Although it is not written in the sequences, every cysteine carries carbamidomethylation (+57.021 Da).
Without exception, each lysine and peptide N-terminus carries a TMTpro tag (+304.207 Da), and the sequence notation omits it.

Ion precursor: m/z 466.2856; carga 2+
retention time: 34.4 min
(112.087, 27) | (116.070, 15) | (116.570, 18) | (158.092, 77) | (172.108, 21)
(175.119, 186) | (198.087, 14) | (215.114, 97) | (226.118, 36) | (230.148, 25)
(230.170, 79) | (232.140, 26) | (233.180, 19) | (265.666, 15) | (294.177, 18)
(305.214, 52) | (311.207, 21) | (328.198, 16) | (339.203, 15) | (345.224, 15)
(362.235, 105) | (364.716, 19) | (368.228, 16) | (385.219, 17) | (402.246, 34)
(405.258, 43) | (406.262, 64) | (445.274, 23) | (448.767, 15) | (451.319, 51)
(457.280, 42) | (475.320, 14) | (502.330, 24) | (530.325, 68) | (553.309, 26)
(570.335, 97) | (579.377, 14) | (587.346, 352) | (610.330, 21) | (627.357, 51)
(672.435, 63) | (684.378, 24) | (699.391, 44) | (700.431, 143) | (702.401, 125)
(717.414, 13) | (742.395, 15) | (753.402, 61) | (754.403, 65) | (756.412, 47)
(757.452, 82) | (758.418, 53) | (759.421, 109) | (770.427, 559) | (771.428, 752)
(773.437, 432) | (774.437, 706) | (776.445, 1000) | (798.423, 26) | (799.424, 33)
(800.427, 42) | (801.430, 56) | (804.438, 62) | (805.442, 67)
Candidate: GPAGIGR
Confidence: more likely than not, 70%
Could also be: GPAGLGR (less likely, 30%)
The sequence fits with Ile and with Leu.
Peak identities (best match): 112.087 is immonium R-NH3, 158.092 is y(1)-NH3, 175.119 is y(1), 215.114 is y(2)-NH3, 226.118 is int. PAG, 232.140 is y(2), 305.214 is intact tag, 328.198 is y(3)-NH3, 339.203 is int. PAGI, 345.224 is y(3), 362.235 is b(1), 385.219 is y(4)-NH3, 402.246 is y(4), 457.280 is parent-H2O++, 502.330 is a(3), 530.325 is b(3), 553.309 is y(6)-NH3, 570.335 is y(6), 587.346 is b(4), 672.435 is a(5), 700.431 is b(5), 757.452 is b(6)

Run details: Sample source (organism): Homo sapiens. The study asks how threonine and the tRNA t6A-modifying enzyme YRDC support elevated translation in glioblastoma stem cells. Proteomes of patient-derived glioblastoma stem cells grown in control or threonine-altered medium were compared using multiplexed TMTpro labelling. Experimental condition: strain: GSC456; material: glioblastoma stem cells; health: glioblastoma; fraction: 04. Proteolytic enzyme: trypsin. MS instrument: Orbitrap Fusion Lumos | fragmentation: HCD.